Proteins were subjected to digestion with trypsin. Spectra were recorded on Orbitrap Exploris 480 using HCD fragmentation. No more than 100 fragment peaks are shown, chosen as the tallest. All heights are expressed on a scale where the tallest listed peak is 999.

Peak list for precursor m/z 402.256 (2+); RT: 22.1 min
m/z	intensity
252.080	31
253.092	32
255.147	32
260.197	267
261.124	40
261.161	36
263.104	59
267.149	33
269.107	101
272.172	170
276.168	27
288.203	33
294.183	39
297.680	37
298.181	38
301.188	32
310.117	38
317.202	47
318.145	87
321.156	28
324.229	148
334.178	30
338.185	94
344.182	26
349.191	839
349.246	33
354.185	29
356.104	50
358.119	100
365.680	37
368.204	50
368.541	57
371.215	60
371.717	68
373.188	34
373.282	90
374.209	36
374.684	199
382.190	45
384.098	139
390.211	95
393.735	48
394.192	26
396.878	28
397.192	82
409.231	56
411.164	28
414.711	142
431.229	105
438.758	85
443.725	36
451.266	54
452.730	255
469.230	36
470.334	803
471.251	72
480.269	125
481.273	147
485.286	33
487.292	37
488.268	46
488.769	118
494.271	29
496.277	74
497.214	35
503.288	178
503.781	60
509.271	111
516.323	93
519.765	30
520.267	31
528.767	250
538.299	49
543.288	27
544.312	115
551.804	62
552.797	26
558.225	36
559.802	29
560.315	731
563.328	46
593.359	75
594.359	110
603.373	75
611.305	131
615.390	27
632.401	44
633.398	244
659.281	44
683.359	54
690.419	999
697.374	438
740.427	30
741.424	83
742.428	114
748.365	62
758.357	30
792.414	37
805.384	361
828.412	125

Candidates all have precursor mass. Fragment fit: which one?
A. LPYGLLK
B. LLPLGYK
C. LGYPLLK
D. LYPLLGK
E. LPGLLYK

Option: C; peptide: LGYPLLK. Ion types: b and y; matched: 7 for A, 2 for B, 9 for C, 3 for D and 2 for E.

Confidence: 98%
What each peak is:
- 260.197: y2
- 373.282: y3
- 470.334: y4
- 633.398: y5
- 317.202: y5^2+
- 690.419: y6
- 334.178: b3
- 431.229: b4
- 544.312: b5
- 516.323: a5
- 318.145: GYP internal
- 324.229: PLL internal
- 374.209: YPL internal
- 487.292: YPLL internal
Likely also present: STLVGHDTFTK (3+, m/z 402.54): y4 496.277, y5 611.305, y6 748.365, y7 805.384